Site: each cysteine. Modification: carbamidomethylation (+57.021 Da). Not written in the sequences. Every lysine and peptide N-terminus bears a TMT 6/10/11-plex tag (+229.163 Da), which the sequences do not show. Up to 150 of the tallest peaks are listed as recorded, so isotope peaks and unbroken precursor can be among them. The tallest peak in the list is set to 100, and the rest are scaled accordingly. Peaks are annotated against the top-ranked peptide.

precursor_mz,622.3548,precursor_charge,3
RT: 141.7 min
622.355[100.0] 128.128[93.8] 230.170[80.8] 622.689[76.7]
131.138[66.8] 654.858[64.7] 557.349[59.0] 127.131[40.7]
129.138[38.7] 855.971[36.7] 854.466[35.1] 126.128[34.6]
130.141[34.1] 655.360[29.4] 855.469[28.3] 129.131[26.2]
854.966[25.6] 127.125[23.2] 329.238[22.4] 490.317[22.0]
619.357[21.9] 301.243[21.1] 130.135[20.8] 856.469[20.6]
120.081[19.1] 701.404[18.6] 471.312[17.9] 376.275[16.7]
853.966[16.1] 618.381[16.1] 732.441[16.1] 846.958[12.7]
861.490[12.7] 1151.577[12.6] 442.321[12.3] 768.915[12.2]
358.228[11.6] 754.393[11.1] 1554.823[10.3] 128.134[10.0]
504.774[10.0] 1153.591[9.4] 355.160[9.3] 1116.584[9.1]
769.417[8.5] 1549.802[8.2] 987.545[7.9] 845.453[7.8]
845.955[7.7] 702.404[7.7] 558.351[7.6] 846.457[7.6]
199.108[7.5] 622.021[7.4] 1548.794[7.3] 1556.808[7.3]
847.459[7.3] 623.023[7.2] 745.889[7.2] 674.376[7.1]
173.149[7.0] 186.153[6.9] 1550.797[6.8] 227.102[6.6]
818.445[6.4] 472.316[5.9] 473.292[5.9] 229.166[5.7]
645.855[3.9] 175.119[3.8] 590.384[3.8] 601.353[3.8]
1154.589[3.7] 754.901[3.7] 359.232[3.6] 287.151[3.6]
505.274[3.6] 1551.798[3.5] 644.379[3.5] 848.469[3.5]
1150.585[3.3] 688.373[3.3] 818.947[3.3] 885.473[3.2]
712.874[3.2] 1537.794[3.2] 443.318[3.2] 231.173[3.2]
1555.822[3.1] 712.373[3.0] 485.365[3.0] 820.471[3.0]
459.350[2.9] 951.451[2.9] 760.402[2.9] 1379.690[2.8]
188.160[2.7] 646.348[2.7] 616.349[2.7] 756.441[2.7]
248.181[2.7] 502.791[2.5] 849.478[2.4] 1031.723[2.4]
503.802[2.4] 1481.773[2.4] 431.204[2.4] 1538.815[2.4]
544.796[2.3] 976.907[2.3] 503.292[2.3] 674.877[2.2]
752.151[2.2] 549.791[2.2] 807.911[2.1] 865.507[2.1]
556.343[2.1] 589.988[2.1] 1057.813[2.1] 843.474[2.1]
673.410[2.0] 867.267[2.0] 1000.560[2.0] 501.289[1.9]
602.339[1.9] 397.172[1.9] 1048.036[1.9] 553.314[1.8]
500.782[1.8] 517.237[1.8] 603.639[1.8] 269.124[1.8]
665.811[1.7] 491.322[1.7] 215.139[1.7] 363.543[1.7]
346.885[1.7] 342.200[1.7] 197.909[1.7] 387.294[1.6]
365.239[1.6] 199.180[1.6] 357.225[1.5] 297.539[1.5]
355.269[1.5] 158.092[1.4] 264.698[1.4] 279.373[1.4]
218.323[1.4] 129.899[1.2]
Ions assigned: prec+++ (622.36); reporter (128.13); tag ion (230.17); prec+++ isotope (622.69); reporter (131.14); y9++ (654.86); b3 (557.35); reporter (127.13); reporter (129.14); reporter (126.13); reporter (130.14); y9++ isotope (655.36); reporter (129.13); reporter (127.13); b1 (329.24); y2 (490.32); y3 (619.36); a1 (301.24); reporter (130.14); immonium F (120.08); b5 (701.40); y1 (376.28); y4 (732.44); y5 (861.49); b2 (442.32); y11++ (768.92); reporter (128.13); b8-NH3 (1116.58); y11++ isotope (769.42); b7-NH3 (987.55); b5 isotope (702.40); b3 isotope (558.35); prec+++ 2nd isotope (623.02); y2-NH3 (473.29); y9-H2O++ (645.86); y3-H2O (601.35); b4 (644.38); b10++ (688.37); y10++ isotope (712.87); tag ion isotope (231.17); y10++ (712.37); y11-NH3++ (760.40); y9-NH3++ (646.35); prec-H2O+++ (616.35); b7++ (502.79); b7++ isotope (503.29); y5-H2O (843.47); a5 (673.41); y6-NH3 (1000.56); y3-NH3 (602.34); y6-NH3++ (500.78); y2 isotope (491.32)
Proposed peptide: VLDSGFREIENK (prob. 0.99)
PTMs: only the fixed ones | Explained intensity: 66% | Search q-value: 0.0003 | Measured neutral mass: 1864.043 Da

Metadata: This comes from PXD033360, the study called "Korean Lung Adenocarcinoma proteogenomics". The sample was sourced from Homo sapiens. Experimental condition: material: lung tissue; clinical group: never-smoker lung adenocarcinoma without EGFR or ALK alteration; extract: tryptic peptides, high-pH reversed-phase fraction, global proteome; fraction: 19. Protease used: trypsin. Fragmentation: HCD; instrument: Q Exactive.